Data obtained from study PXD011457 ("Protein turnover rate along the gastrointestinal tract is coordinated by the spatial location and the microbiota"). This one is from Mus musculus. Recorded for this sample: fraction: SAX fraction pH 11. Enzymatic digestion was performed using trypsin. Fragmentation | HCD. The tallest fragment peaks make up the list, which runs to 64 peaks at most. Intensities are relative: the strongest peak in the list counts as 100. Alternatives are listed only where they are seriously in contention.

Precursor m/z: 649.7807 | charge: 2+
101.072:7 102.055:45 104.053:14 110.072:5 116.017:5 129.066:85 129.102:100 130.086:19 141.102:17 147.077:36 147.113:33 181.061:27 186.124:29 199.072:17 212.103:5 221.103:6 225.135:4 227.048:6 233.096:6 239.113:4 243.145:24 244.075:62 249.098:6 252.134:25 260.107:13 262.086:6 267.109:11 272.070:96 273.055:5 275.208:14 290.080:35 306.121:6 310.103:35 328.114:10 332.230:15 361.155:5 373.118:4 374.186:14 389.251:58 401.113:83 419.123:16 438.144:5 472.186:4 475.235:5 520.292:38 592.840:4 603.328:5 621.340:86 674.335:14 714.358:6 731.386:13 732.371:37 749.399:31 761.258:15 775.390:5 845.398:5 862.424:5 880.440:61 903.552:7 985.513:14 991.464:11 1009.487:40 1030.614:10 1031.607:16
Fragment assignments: 147.113 = y1 +K, 275.208 = y2 +K, 332.230 = y3 +G, 389.251 = y4 +G, 520.292 = y5 +M, 621.340 = y6 +T, 749.399 = y7 +Q, 880.440 = y8 +M, 1009.487 = y9 +E, 290.080 = b2 +EC(+57.02), 419.123 = b3 +E, 129.102 = y1-H2O, 130.086 = y1-NH3, 252.134 = y5-NH3++, 603.328 = y6-H2O, 731.386 = y7-H2O, 732.371 = y7-NH3, 862.424 = y8-H2O, 991.464 = y9-H2O, 272.070 = b2-H2O, 401.113 = b3-H2O, 761.258 = b6-H2O, 102.055 = a1, 262.086 = a2, 186.124 = internal GK, 233.096 = internal TM, 243.145 = internal GGK, 260.107 = internal MQ, 361.155 = internal MQT, 374.186 = internal MGGK, 101.072 = immonium Q, 104.053 = immonium M
Potential peptides:
- EC(+57.02)EMQTMGGKK (0.99)
Chemical formula: C50H87N15O19S3
Monoisotopic mass: 1297.5465 Da
Precursor mass error: +0.3 ppm
Matched intensity: 69%
Backbone bonds with an ion: 9 of 10
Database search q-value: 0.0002
Protein: Gastrotropin (Fabp6, P51162)
Protein positions: 69-79
Order taken from the database: E1-C2